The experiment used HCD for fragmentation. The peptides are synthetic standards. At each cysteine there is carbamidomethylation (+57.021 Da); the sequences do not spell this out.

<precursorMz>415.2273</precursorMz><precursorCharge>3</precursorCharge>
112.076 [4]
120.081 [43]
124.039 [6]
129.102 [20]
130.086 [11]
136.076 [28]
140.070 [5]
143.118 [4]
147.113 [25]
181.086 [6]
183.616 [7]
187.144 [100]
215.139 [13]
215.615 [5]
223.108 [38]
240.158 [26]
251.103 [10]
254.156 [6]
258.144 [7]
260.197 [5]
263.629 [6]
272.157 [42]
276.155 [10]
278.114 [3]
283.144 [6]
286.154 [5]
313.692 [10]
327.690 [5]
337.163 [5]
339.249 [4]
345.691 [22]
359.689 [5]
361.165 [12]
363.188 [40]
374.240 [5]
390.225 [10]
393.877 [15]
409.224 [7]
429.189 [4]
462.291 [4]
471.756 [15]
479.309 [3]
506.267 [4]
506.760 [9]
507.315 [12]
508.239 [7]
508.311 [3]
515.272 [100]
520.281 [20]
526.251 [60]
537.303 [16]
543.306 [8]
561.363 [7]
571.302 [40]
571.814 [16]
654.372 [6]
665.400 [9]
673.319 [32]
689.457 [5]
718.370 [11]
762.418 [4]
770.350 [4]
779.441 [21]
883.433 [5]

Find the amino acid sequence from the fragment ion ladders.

Converting the precursor at m/z 415.2273 (3+) to neutral mass gives 1242.660 Da.

With water plus a proton (19.018) as the starting point, the y ladder from the C-terminus reads:
y1 147.113: +128.095 = K
y2 260.197: +113.084 = L/I
y3 374.240: +114.043 = N
y4 537.303: +163.063 = Y
y5 665.400: +128.097 = K
y6 779.441: +114.041 = N
MH+ exceeds the last y ion by 464.23, corresponding to a gap (residues unknown)

Result: [464.23 Da]NKYNLK, incomplete where a mass is shown. Read L as L or I.

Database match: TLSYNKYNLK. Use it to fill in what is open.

464.23 = TLSY (calculated 464.227)
Its calculated mass is 1242.661 Da, and the precursor gives 1242.660.

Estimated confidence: very high
Ion assignments: 129.102 [y1-H2O+] | 130.086 [y1-NH3+] | 136.076 [imm Y] | 147.113 [y1+] | 187.144 [a2+] | 215.139 [b2+] | 223.108 [internal SY-CO] | 251.103 [internal SY] | 260.197 [y2+] | 278.114 [internal YN] | 374.240 [y3+] | 390.225 [y6++] | 409.224 [precursor-H2O+++] | 471.756 [y7++] | 506.267 [y8-H2O++] | 506.760 [y8-NH3++] | 515.272 [y8++] | 520.281 [y4-NH3+] | 537.303 [y4+] | 571.814 [y9++] | 665.400 [y5+] | 762.418 [y6-NH3+] | 779.441 [y6+]